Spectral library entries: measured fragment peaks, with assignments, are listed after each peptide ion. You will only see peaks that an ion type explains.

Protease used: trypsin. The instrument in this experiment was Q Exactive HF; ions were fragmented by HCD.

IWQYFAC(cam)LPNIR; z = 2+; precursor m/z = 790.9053
120.081(96) [immonium F]  136.076(63) [immonium Y]  159.092(78) [immonium W]  175.119(37) [y1]  212.104(12) [internal PN]
246.126(14) [internal C(cam)L-CO]  264.134(28) [internal QY-CO]  272.176(74) [a2]  274.120(10) [internal C(cam)L]  292.129(26) [internal QY]
300.171(98) [b2]  315.145(46) [internal WQ]  428.229(42) [b3]  439.199(10) [internal QYF]  478.208(11) [internal WQY]
482.272(27) [y4-NH3]  499.299(74) [y4]  612.383(21) [y5]  772.412(49) [y6]  843.450(76) [y7]
990.517(88) [y8]  1153.584(100) [y9]  1264.623(14) [y10-NH3]  1281.639(51) [y10]
Match confidence: 99%